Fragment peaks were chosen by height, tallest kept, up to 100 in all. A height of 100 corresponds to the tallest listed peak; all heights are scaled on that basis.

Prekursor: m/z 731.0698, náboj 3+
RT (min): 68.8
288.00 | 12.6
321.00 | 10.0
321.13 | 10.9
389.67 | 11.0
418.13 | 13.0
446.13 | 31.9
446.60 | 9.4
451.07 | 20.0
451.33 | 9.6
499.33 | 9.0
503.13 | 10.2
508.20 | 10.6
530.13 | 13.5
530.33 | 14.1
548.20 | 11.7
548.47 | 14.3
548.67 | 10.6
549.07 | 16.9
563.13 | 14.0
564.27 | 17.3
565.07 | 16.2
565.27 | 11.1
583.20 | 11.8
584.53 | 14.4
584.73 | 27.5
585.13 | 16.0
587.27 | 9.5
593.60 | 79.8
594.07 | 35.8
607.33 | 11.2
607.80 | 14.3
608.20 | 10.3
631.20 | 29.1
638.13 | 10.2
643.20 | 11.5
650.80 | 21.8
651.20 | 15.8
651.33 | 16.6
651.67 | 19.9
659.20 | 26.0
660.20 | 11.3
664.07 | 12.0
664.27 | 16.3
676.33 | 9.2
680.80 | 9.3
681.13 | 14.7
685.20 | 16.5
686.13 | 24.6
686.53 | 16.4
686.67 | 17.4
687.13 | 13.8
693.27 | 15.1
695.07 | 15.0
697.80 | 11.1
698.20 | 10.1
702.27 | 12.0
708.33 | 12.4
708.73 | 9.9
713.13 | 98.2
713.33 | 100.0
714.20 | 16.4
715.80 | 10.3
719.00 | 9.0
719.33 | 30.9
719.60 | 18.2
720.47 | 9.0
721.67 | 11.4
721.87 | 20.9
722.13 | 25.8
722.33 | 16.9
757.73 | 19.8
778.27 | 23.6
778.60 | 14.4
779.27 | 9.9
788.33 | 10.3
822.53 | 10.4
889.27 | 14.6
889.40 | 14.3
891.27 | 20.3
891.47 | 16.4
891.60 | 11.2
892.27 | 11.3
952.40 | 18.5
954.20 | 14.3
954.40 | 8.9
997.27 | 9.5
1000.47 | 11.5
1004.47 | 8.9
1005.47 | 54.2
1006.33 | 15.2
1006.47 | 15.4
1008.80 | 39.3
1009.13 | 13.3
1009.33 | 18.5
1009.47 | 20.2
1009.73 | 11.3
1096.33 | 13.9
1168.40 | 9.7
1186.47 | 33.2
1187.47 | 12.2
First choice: (+304.21)-IFVGGLNPEATEEK(+114.03)IR
Estimated confidence: good, 90%
Modifications: a TMTpro tag on the N-terminus and glutarylation on K14
Formula: C92[13C]7H160N22[15N]2O31
Calculated mass: 2190.1857 Da
Explained intensity: 27%
Bond coverage: 11 of 15
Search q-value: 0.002
Precursor neutral mass: 2190.188 Da
Marked peaks: 288.00: y2, 418.13: b1, 446.13: b6 2+, 530.33: y3, 593.60: y9 2+, 650.80: y10 2+, 659.20: y4, 660.20: y4 13C, 664.27: b3, 702.27: b11 2+, 778.27: b5, 788.33: y5, 889.27: y6, 891.47: b6, 952.40: b14 2+, 1005.47: b7, 1006.33: b7 13C, 1008.80: b15 2+, 1186.47: y9, 1187.47: y9 13C

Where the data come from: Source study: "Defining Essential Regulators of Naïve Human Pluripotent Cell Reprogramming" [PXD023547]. The sample was sourced from Homo sapiens. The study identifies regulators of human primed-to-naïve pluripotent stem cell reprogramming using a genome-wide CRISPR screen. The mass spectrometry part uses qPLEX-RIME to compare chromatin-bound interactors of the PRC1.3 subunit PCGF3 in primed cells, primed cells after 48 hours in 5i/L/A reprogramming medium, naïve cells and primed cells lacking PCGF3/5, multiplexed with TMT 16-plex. Experimental condition: material: pluripotent stem cell chromatin; extract: anti-PCGF3+5 chromatin immunoprecipitation (RIME). Digestion of the proteins employed trypsin. These are CID spectra acquired on Orbitrap Fusion Lumos. Expect fragment mass errors of up to 0.5 m/z.